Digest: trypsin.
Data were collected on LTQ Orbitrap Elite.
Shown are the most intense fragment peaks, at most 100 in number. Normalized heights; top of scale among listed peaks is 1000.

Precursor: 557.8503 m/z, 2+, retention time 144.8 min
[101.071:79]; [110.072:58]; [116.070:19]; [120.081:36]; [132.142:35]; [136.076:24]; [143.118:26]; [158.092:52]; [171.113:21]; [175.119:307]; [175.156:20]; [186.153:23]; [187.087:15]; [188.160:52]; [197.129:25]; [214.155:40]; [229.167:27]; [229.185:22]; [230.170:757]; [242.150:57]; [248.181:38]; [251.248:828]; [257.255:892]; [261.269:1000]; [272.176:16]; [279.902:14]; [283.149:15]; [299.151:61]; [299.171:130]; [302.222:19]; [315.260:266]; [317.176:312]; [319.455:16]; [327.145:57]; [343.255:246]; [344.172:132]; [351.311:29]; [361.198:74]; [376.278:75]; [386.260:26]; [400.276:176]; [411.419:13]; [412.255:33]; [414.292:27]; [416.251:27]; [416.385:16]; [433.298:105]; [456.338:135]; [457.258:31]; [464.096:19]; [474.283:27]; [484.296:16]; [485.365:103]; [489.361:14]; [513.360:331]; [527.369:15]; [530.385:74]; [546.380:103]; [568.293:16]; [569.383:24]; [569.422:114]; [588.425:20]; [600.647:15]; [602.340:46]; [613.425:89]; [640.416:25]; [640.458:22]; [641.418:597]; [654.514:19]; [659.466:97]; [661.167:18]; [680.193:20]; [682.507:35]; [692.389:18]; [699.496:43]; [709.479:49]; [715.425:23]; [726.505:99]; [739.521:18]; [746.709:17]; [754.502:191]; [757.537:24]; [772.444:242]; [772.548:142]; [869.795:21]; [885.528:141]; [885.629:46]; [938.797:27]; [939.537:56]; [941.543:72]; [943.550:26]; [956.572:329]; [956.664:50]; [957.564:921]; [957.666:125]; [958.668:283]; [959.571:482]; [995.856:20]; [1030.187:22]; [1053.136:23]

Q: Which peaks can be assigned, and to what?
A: 101.07 -> Q immonium | 158.09 -> y1-NH3 | 175.12 -> y1 | 230.17 -> tag ion | 299.17 -> internal GIQ | 315.26 -> a1 | 343.26 -> b1 | 344.17 -> y2-NH3 | 361.20 -> y2 | 400.28 -> b2 | 412.26 -> internal GIQI | 457.26 -> y3-NH3 | 474.28 -> y3 | 485.37 -> a3 | 513.36 -> b3 | 602.34 -> y4 | 613.43 -> a4 | 641.42 -> b4 | 715.43 -> y5 | 726.51 -> a5 | 754.50 -> b5 | 772.44 -> y6

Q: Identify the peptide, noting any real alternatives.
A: (tmt)-LGIQIWR - 99%

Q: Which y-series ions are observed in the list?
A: y1, y2, y3, y4, y5 and y6.

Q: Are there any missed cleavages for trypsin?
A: No, none.

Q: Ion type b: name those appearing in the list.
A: b1, b2, b3, b4 and b5.

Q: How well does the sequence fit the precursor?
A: The expected m/z is 557.8504, making the error -0.1 ppm.